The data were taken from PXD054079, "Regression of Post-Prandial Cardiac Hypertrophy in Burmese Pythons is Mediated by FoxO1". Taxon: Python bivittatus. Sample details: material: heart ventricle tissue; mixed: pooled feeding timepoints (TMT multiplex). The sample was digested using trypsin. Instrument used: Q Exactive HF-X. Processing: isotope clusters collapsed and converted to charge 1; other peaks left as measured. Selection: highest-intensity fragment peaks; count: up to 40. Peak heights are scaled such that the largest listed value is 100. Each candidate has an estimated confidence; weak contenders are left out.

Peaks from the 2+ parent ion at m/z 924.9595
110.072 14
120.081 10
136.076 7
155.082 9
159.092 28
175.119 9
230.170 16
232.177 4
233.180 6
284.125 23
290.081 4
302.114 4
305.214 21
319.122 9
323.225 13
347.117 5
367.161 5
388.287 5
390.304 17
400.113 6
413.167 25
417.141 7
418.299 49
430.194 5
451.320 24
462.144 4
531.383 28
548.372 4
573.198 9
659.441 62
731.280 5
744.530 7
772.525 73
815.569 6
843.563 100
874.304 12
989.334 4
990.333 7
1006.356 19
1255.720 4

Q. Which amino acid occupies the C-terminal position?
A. N = asparagine.

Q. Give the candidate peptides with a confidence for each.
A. [TMTpro]-ILQLAPGEEC[Carbamidomethyl]WDN
Chance of being right: 99%

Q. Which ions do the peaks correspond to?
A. internal PG 155.082 | imm(W) 159.092 | internal PGE 284.125 | internal EC[Carbamidomethyl] 290.081 | internal WD 302.114 | tag ion 305.214 | internal C[Carbamidomethyl]W-CO 319.122 | internal C[Carbamidomethyl]W 347.117 | a1 390.304 | internal PGEE 413.167 | y3-NH3 417.141 | b1 418.299 | internal C[Carbamidomethyl]WD 462.144 | b2 531.383 | internal PGEEC[Carbamidomethyl] 573.198 | b3 659.441 | a4 744.530 | b4 772.525 | a5 815.569 | b5 843.563 | y8-NH3 989.334 | y8 1006.356 | b9 1255.720

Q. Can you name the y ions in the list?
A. y8.

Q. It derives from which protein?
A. Elongation factor Tu (TUFM, A0A9F2NV72), residues 447 to 459.

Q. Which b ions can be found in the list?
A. b1, b2, b3, b4, b5 and b9.

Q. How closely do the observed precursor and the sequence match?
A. With a calculated m/z of 924.9597, the error comes to -0.2 ppm.